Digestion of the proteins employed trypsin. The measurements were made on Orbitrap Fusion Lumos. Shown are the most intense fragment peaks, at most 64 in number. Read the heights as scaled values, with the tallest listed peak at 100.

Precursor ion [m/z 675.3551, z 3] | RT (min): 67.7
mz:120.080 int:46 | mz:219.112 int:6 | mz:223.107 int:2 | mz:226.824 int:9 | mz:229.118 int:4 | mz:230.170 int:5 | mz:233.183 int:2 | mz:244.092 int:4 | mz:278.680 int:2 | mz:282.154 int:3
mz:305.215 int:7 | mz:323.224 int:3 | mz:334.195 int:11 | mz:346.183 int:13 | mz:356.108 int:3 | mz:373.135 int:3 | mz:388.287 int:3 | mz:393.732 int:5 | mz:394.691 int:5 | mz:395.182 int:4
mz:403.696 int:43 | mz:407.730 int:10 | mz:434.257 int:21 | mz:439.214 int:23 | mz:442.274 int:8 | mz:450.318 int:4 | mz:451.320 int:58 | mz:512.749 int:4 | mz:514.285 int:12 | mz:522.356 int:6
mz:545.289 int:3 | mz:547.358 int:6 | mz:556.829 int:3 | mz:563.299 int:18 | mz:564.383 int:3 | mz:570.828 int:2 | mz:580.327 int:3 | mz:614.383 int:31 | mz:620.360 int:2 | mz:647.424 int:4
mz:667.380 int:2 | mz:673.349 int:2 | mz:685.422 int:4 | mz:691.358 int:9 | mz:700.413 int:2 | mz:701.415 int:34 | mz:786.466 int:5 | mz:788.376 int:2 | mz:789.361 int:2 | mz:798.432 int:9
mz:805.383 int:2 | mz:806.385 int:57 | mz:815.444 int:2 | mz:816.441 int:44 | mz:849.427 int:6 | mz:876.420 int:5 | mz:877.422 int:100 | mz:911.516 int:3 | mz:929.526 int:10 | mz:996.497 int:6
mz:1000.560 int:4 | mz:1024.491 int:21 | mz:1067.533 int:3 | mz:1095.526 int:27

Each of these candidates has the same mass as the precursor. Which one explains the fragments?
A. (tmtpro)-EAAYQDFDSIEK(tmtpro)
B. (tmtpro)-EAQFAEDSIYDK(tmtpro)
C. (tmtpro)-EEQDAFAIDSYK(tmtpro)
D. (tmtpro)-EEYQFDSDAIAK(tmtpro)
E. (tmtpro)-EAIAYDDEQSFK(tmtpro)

C
Looking at matched b and y ions, we get 2 for A, 4 for B, 13 for C, 4 for D and 3 for E.

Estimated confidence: high, 99%
Peak labels: 877.422 (b5); 451.320 (y1); 806.385 (b4); 120.080 (immonium F); 816.441 (y4); 701.415 (y3); 614.383 (y2); 1095.526 (b7); 1024.491 (b6); 434.257 (b1); 563.299 (b2); 929.526 (y5); 691.358 (b3); 798.432 (y4-H2O); 305.215 (cleaved tag); 849.427 (a5); 996.497 (a6); 219.112 (internal-AF); 1000.560 (y6); 229.118 (internal-ID); 244.092 (internal-QD); 373.135 (internal-EQD); 911.516 (y5-H2O); 545.289 (b2-H2O); 1067.533 (a7); 788.376 (b4-H2O); 673.349 (b3-H2O); 789.361 (b4-NH3)